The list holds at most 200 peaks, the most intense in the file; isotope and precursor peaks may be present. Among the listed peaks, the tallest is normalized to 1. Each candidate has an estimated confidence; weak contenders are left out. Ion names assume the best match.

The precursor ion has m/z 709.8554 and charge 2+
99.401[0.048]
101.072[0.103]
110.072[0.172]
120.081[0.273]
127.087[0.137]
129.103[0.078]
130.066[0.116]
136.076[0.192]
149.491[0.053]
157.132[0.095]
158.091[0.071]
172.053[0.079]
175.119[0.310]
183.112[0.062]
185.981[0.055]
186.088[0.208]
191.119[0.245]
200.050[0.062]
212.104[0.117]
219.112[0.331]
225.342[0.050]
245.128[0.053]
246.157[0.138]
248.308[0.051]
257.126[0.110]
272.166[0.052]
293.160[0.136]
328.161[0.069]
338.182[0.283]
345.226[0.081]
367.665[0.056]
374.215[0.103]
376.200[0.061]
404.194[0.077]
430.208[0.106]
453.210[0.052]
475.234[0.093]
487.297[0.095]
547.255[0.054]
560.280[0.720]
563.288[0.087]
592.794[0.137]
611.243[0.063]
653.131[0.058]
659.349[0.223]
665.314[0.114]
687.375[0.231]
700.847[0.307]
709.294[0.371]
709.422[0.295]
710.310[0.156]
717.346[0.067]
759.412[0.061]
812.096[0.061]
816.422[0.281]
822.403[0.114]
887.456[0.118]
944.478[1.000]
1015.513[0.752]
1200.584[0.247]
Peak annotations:
175.119 → y1 +R
374.215 → y3 +AQ
487.297 → y4 +L
687.375 → y6 +AE
816.422 → y7 +E
887.456 → y8 +A
944.478 → y9 +G
1015.513 → y10 +A
1200.584 → y12 +GQ
219.112 → b2 +FA
404.194 → b4 +GQ
475.234 → b5 +A
158.091 → y1-NH3
563.288 → y11-H2O²⁺
191.119 → a2
376.200 → a4
700.847 → prec-H2O²⁺
186.088 → int(GQ)
257.126 → int(AGQ)
328.161 → int(AGQA)
101.072 → Imm-Q
120.081 → Imm-F
Call: FAGQAGAEAELAQR (99%)
PTMs: none; Molecular formula: C60H95N19O21; Theoretical neutral mass: 1417.6950 Da; Share of listed intensity explained: 52%; Bonds covered: 9 of 13; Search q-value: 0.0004

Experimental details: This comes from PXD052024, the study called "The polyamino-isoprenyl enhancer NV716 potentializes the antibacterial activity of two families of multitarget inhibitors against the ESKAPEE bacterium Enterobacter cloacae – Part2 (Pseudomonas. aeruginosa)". The sample was obtained from Pseudomonas aeruginosa BWHPSA046. Sample conditions: strain: PAO1; material: total cell lysate; extract: streptavidin enrichment of desthiobiotin-clicked proteins. For digestion, trypsin was used. Instrument | Q Exactive Plus. The software merged each recognised isotope cluster into one peak at charge 1.